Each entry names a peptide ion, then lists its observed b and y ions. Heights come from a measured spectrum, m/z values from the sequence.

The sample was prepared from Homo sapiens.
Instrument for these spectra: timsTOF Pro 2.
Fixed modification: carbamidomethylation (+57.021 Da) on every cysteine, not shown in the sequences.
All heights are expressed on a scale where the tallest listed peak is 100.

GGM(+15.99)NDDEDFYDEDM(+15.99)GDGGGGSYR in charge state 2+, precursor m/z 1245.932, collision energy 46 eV
m/z: 606.182; Int: 73 <b6>
m/z: 653.300; Int: 66 <y7>
m/z: 735.225; Int: 60 <b7>
m/z: 825.349; Int: 63 <y9>
m/z: 850.252; Int: 100 <b8>
m/z: 972.384; Int: 57 <y10>
m/z: 1087.411; Int: 52 <y11>
m/z: 1331.480; Int: 46 <y13>

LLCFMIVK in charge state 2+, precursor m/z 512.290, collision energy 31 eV
m/z: 246.181; Int: 33 <y2>
m/z: 359.265; Int: 56 <y3>
m/z: 490.306; Int: 49 <y4>
m/z: 534.274; Int: 48 <b4>
m/z: 637.374; Int: 22 <y5>
m/z: 665.315; Int: 42 <b5>
m/z: 797.405; Int: 100 <y6>
m/z: 910.489; Int: 23 <y7>

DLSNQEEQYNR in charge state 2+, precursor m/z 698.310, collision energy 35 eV
m/z: 316.150; Int: 77 <b3>
m/z: 452.225; Int: 71 <y3>
m/z: 558.252; Int: 100 <b5>
m/z: 580.284; Int: 66 <y4>
m/z: 709.326; Int: 79 <y5>
m/z: 816.337; Int: 16 <b7>
m/z: 838.369; Int: 83 <y6>
m/z: 966.428; Int: 59 <y7>
m/z: 1080.470; Int: 39 <y8>
m/z: 1167.503; Int: 49 <y9>

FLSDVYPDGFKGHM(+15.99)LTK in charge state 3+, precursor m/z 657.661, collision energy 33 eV
m/z: 248.160; Int: 52 <y2>
m/z: 261.160; Int: 35 <b2>
m/z: 361.245; Int: 43 <y3>
m/z: 463.219; Int: 24 <b4>
m/z: 508.280; Int: 54 <y4>
m/z: 623.816; Int: 100 <y11^2>
m/z: 645.339; Int: 37 <y5>
m/z: 702.360; Int: 43 <y6>
m/z: 705.348; Int: 48 <y12^2>
m/z: 754.882; Int: 42 <y13^2>
m/z: 812.395; Int: 47 <y14^2>
m/z: 822.403; Int: 49 <b7>
m/z: 830.455; Int: 31 <y7>
m/z: 855.911; Int: 83 <y15^2>
m/z: 912.453; Int: 89 <y16^2>
m/z: 912.935; Int: 84 <b16^2>
m/z: 977.524; Int: 62 <y8>
m/z: 1034.545; Int: 50 <y9>
m/z: 1246.625; Int: 23 <y11>
m/z: 1409.688; Int: 26 <y12>

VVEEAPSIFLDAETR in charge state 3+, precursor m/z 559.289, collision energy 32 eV
m/z: 199.144; Int: 2 <b2>
m/z: 276.167; Int: 12 <y2>
m/z: 296.140; Int: 3 <y5^2>
m/z: 328.187; Int: 7 <b3>
m/z: 352.682; Int: 2 <y6^2>
m/z: 405.209; Int: 13 <y3>
m/z: 426.217; Int: 4 <y7^2>
m/z: 457.229; Int: 12 <b4>
m/z: 476.246; Int: 39 <y4>
m/z: 526.275; Int: 2 <y9^2>
m/z: 528.266; Int: 28 <b5>
m/z: 574.801; Int: 7 <y10^2>
m/z: 591.273; Int: 100 <y5>
m/z: 610.320; Int: 3 <y11^2>
m/z: 625.319; Int: 5 <b6>
m/z: 704.357; Int: 65 <y6>
m/z: 712.351; Int: 11 <b7>
m/z: 788.896; Int: 2 <y14^2>
m/z: 825.435; Int: 13 <b8>
m/z: 851.426; Int: 44 <y7>
m/z: 964.510; Int: 9 <y8>
m/z: 972.504; Int: 3 <b9>
m/z: 1051.542; Int: 6 <y9>
m/z: 1148.595; Int: 1 <y10>
m/z: 1219.632; Int: 1 <y11>
m/z: 1348.674; Int: 1 <y12>
m/z: 1477.717; Int: 1 <y13>

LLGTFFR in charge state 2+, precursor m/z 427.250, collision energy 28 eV
m/z: 322.187; Int: 25 <y2>
m/z: 469.256; Int: 15 <y3>
m/z: 570.303; Int: 8 <y4>
m/z: 627.325; Int: 100 <y5>
m/z: 740.409; Int: 57 <y6>

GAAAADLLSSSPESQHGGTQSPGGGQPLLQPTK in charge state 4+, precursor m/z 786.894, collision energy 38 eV
m/z: 271.140; Int: 72 <b4>
m/z: 345.213; Int: 100 <y3>
m/z: 398.750; Int: 82 <y7^2>
m/z: 457.204; Int: 69 <b6>
m/z: 462.779; Int: 90 <y8^2>
m/z: 473.272; Int: 29 <y4>
m/z: 570.288; Int: 96 <b7>
m/z: 596.838; Int: 86 <y12^2>
m/z: 640.354; Int: 37 <y13^2>
m/z: 683.372; Int: 86 <b8>
m/z: 699.440; Int: 21 <y6>
m/z: 704.383; Int: 61 <y14^2>
m/z: 770.404; Int: 69 <b9>
m/z: 796.493; Int: 43 <y7>
m/z: 857.436; Int: 16 <b10>
m/z: 869.406; Int: 49 <b19^2>
m/z: 1095.616; Int: 32 <y11>
m/z: 1111.009; Int: 99 <b25^2>
m/z: 1144.567; Int: 34 <y23^2>
m/z: 1192.668; Int: 6 <y12>
m/z: 1231.599; Int: 48 <y25^2>

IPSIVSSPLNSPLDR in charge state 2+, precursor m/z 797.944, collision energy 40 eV
m/z: 298.176; Int: 45 <b3>
m/z: 411.260; Int: 70 <b4>
m/z: 500.283; Int: 54 <y4>
m/z: 510.329; Int: 100 <b5>
m/z: 587.315; Int: 33 <y5>
m/z: 597.361; Int: 48 <b6>
m/z: 684.393; Int: 28 <b7>
m/z: 701.358; Int: 58 <y6>
m/z: 894.529; Int: 26 <b9>
m/z: 911.495; Int: 64 <y8>
m/z: 998.527; Int: 45 <y9>
m/z: 1008.572; Int: 8 <b10>
m/z: 1085.559; Int: 51 <y10>
m/z: 1184.627; Int: 48 <y11>
m/z: 1297.711; Int: 15 <y12>

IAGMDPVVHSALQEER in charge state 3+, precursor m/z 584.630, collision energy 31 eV
m/z: 304.162; Int: 40 <y2>
m/z: 485.241; Int: 77 <y8^2>
m/z: 504.253; Int: 47 <b10^2>
m/z: 534.775; Int: 48 <y9^2>
m/z: 561.263; Int: 52 <y4>
m/z: 584.309; Int: 81 <y10^2>
m/z: 632.836; Int: 76 <y11^2>
m/z: 674.347; Int: 32 <y5>
m/z: 690.349; Int: 49 <y12^2>
m/z: 745.384; Int: 27 <y6>
m/z: 755.870; Int: 39 <y13^2>
m/z: 784.380; Int: 42 <y14^2>
m/z: 819.899; Int: 100 <y15^2>
m/z: 832.416; Int: 26 <y7>
m/z: 969.475; Int: 49 <y8>
m/z: 1068.543; Int: 76 <y9>

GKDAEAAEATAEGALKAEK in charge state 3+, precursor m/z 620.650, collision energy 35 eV
m/z: 347.193; Int: 57 <y3>
m/z: 358.719; Int: 81 <y7^2>
m/z: 475.287; Int: 69 <y4>
m/z: 544.801; Int: 74 <y11^2>
m/z: 572.267; Int: 54 <b6>
m/z: 588.372; Int: 60 <y5>
m/z: 601.270; Int: 54 <b13^2>
m/z: 643.305; Int: 62 <b7>
m/z: 644.841; Int: 100 <y13^2>
m/z: 659.409; Int: 30 <y6>
m/z: 716.430; Int: 48 <y7>
m/z: 772.347; Int: 50 <b8>
m/z: 837.913; Int: 77 <y17^2>
m/z: 843.384; Int: 65 <b9>
m/z: 845.473; Int: 60 <y8>
m/z: 916.510; Int: 80 <y9>
m/z: 1017.557; Int: 44 <y10>
m/z: 1088.595; Int: 63 <y11>
m/z: 1272.570; Int: 50 <b14>

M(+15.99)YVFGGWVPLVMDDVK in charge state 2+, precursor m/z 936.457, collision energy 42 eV
m/z: 311.106; Int: 50 <b2>
m/z: 410.174; Int: 92 <b3>
m/z: 476.235; Int: 47 <y4>
m/z: 557.243; Int: 57 <b4>
m/z: 607.276; Int: 100 <y5>
m/z: 614.264; Int: 37 <b5>
m/z: 671.286; Int: 45 <b6>
m/z: 706.344; Int: 71 <y6>
m/z: 819.428; Int: 25 <y7>
m/z: 857.365; Int: 53 <b7>
m/z: 916.481; Int: 59 <y8>
m/z: 956.433; Int: 29 <b8>
m/z: 1015.549; Int: 58 <y9>
m/z: 1201.629; Int: 50 <y10>
m/z: 1258.650; Int: 33 <y11>
m/z: 1315.672; Int: 29 <y12>
m/z: 1462.740; Int: 14 <y13>